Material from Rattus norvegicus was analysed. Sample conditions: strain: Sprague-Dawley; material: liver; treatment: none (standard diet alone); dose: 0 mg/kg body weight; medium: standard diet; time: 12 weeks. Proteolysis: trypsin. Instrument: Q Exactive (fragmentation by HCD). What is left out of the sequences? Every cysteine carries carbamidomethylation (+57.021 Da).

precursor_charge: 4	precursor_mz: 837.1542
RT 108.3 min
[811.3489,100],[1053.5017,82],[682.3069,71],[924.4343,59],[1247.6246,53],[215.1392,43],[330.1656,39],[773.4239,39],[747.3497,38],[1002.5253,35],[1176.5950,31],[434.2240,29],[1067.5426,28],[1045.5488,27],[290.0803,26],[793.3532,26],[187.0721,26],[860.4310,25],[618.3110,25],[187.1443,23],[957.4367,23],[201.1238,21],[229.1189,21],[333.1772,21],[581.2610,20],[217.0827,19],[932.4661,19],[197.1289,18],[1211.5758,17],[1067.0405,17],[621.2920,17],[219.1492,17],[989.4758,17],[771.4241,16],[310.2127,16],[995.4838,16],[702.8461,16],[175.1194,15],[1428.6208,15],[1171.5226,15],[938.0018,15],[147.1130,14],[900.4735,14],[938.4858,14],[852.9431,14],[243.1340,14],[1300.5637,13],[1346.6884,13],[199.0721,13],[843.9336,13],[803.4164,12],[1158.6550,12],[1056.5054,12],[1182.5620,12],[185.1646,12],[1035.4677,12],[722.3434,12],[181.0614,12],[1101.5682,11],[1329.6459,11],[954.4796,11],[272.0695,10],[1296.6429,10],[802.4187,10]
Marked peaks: {"147.1130": "y1+", "333.1772": "y3+", "434.2240": "y4+", "581.2610": "y5+", "682.3069": "y6+", "811.3489": "y7+", "924.4343": "y8+", "215.1392": "b2+", "802.4187": "b14++", "852.9431": "b15++", "938.0018": "b17++", "1002.5253": "b18++", "1067.0405": "b19++", "1211.5758": "b21++", "618.3110": "y6-CH4SO+", "747.3497": "y7-CH4SO+", "860.4310": "y8-CH4SO+", "989.4758": "y9-CH4SO+", "1035.4677": "y9-H2O+", "197.1289": "b2-H2O+", "310.2127": "b3-H2O+", "843.9336": "b15-H2O++", "187.1443": "a2+", "1067.5426": "b19++ isotope"}
Proposed peptide: LTITYGSKVIHNEFTLGEECELETM[+15.9949]TGEK
Posterior probability: 0.90
Competing matches: none
Modified residues: oxidation on M25
Formula: C144H229N35O52S2
Theoretical neutral mass: 3344.5792 Da
Explained intensity: 46%
Cleavages seen: 13 of 28
Source protein: Fatty acid-binding protein, liver (Fabp1, P02692)
Location: 50-78
Organism: Rattus norvegicus
Neutral mass: 3344.588 Da
Order not fixed by the main ion series: L1-T2, I3-F14, L16-G17, C20-E21, G27-E28